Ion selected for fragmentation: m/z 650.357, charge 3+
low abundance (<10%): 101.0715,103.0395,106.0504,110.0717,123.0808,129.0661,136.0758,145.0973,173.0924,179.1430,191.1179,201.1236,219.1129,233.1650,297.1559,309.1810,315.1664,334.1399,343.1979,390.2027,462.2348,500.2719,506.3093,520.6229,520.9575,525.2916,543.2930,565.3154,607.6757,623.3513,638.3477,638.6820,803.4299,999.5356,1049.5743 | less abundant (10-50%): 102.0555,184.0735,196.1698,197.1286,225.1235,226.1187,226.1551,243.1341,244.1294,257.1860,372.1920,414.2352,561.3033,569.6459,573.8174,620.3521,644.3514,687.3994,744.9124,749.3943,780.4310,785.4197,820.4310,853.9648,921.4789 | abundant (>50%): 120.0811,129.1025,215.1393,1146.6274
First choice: ELFADKVPKTAENFRAL (99%)
Modified residues: none
Molecular formula: C89H141N23O26
Intensity explained: 75%
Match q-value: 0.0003
Neutral mass: 1948.049 Da
Stretches of unproven order: E1-L2, F14-L17
Peak annotations:
506.3093 y4
620.3521 y5
749.3943 y6
820.4310 y7
921.4789 y8
1049.5743 y9
525.2916 y9++
1146.6274 y10
573.8174 y10++
623.3513 y11++
687.3994 y12++
744.9124 y13++
780.4310 y14++
520.6229 y14+++
853.9648 y15++
569.6459 y15+++
243.1341 b2
390.2027 b3
803.4299 b7
565.3154 b10++
225.1235 b2-H2O
372.1920 b3-H2O
785.4197 b7-H2O
102.0555 a1
215.1393 a2
644.3514 prec-H2O+++
145.0973 int. TA-CO
173.0924 int. TA
191.1179 int. FA-CO
197.1286 int. VP
219.1129 int. FA
226.1551 int. PK
244.1294 int. DK
315.1664 int. ADK
334.1399 int. FAD
343.1979 int. DKV
414.2352 int. ADKV
462.2348 int. FADK
120.0811 imm. F
520.9575 y14+++ M+1

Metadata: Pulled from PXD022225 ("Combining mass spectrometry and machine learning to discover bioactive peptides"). Species: Mus musculus. The sample: material: brain; strain: C57BL/KS; genotype: Lepr db/+; health: lean control; time: age 15 weeks. The spectra come from peptides that were not subjected to protease digestion. Fragmentation technique: HCD.